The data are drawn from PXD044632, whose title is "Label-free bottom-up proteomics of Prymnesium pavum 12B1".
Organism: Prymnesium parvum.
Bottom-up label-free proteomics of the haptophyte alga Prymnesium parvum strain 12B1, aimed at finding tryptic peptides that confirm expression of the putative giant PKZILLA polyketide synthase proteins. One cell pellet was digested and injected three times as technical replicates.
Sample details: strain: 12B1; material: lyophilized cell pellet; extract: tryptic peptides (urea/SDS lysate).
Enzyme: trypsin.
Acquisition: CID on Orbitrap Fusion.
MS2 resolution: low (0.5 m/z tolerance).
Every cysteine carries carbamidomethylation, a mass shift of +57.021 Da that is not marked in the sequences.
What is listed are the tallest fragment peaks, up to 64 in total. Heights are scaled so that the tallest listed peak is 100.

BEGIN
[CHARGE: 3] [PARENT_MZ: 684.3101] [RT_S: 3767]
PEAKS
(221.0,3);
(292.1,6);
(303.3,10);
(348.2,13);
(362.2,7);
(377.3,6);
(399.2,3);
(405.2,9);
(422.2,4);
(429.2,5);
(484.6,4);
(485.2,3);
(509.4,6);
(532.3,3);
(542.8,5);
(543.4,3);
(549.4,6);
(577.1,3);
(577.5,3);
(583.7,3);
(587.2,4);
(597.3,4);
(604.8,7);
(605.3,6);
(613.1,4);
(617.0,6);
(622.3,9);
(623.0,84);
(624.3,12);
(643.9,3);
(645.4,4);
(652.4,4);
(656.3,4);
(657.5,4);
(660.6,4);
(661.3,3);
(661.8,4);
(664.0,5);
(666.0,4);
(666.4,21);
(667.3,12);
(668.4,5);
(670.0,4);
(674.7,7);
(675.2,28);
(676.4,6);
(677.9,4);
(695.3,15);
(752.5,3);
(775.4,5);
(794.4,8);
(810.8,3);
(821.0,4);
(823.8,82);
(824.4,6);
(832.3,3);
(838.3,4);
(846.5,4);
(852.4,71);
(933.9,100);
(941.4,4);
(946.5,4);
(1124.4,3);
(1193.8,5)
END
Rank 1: ALYGPSSPHAEFVADSCSR - confident, 99%
Modifications: only the fixed ones
Monoisotopic mass: 2049.9214 Da
Mass error: -6.3 ppm
Intensity explained: 60%
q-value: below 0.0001
From protein: Solute carrier family 5 member 8 (AB1Y20_003978, A0AB34J891)
Location: 516-534
Species: Prymnesium parvum
Residues the ladder does not order: A1-L2, S6-E11, C17-R19
Fragment assignments: 348.2 (b3), 377.3 (a4), 405.2 (b4 or y3-NH3), 422.2 (y3), 509.4 (y4), 623.0 (y17³⁺), 624.3 (y5), 695.3 (y6), 775.4 (y14²⁺), 794.4 (y7), 823.8 (y15²⁺), 852.4 (y16²⁺), 933.9 (y17²⁺), 941.4 (y8)